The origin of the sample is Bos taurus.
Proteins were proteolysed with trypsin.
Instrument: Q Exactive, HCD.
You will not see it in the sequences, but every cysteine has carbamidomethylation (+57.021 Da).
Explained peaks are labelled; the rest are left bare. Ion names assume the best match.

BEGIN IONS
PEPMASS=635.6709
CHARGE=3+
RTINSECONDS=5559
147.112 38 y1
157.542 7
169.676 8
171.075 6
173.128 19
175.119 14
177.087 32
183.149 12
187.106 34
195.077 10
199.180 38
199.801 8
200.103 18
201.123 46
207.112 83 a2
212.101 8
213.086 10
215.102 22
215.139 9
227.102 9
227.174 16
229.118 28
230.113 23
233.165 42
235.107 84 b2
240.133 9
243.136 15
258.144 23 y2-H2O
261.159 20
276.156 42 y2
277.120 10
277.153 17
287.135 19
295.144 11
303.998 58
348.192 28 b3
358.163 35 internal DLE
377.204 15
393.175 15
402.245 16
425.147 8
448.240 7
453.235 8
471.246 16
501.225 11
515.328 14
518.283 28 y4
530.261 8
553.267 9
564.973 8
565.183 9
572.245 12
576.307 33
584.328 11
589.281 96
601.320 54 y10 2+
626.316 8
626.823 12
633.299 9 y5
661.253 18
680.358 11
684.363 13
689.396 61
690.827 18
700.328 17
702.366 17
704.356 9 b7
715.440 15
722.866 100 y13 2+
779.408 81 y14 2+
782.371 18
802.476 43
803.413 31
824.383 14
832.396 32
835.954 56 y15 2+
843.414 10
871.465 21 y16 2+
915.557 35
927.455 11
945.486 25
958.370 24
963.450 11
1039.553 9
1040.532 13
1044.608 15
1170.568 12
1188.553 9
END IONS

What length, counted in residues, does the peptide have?
Residue count: 17.

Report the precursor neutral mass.
Taking the proton mass 1.00728 off the m/z and then multiplying by 3 gives 1903.991 Da.

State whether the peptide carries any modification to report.
Modifications to report: none.

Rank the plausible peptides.
1. YAIIGADLRDIADLEEK (confidence 99%)
Probable co-eluting peptide: LFTFHADICTLPDTEK (3+, m/z 636.64): b2 261.159, y3 377.204, y5 589.281, y6 702.366, y7 803.413, b7 832.396, b8 945.486, y8 963.450